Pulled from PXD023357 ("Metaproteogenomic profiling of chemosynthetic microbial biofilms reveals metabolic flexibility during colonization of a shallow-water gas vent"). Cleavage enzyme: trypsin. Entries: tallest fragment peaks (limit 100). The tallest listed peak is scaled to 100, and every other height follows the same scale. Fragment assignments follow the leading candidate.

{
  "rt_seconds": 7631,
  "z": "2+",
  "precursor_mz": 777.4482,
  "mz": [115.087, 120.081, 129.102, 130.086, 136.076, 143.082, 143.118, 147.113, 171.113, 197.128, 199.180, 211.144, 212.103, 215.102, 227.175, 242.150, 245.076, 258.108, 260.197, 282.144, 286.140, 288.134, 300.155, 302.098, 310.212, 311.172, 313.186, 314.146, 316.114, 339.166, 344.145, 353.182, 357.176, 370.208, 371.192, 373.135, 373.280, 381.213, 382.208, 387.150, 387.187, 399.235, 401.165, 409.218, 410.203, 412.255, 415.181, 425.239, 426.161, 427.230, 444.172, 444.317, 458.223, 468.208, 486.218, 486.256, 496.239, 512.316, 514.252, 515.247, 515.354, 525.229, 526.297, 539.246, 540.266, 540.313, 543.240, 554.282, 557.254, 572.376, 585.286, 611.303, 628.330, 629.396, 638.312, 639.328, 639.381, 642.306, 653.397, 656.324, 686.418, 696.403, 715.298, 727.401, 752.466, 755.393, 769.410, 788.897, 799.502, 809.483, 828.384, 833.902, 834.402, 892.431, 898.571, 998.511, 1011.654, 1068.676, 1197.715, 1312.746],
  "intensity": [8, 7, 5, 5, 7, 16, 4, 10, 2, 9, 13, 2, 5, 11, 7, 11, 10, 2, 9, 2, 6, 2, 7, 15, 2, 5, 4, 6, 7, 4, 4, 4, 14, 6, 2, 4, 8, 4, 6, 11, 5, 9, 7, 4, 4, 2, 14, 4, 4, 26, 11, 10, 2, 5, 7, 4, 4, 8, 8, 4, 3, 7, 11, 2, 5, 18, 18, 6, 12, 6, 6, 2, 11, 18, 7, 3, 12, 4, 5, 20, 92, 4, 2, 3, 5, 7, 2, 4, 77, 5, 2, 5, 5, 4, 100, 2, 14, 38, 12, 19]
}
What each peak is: 147.113 -> y1+, 260.197 -> y2+, 373.280 -> y3+, 444.317 -> y4+, 515.354 -> y5+, 572.376 -> y6+, 629.396 -> y7+, 686.418 -> y8+, 799.502 -> y9+, 898.571 -> y10+, 1011.654 -> y11+, 1068.676 -> y12+, 1197.715 -> y13+, 1312.746 -> y14+, 143.082 -> b2+, 242.150 -> b3+, 357.176 -> b4+, 486.218 -> b5+, 543.240 -> b6+, 656.324 -> b7+, 755.393 -> b8+, 129.102 -> y1-H2O+, 130.086 -> y1-NH3+, 339.166 -> b4-H2O+, 468.208 -> b5-H2O+, 525.229 -> b6-H2O+, 638.312 -> b7-H2O+, 115.087 -> a2+, 458.223 -> a5+, 515.247 -> a6+, 628.330 -> a7+, 727.401 -> a8+, 143.118 -> internal AV-CO, 171.113 -> internal AV, 199.180 -> internal LI-CO, 215.102 -> internal VD, 227.175 -> internal LI, 245.076 -> internal DE, 282.144 -> internal EGI-H2O, 286.140 -> internal AVD, 300.155 -> internal EGI, 302.098 -> internal DEG, 313.186 -> internal GAAL, 344.145 -> internal VDE, 401.165 -> internal VDEG, 415.181 -> internal AVDE
Possible identities:
1) AAVDEGIVIGGGAALIK	0.99
Modified residues: none | Chemical formula: C69H120N18O22 | Matched intensity: 69% | Cleavages seen: 15 of 16 | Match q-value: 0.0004 | Measured neutral mass: 1552.882 Da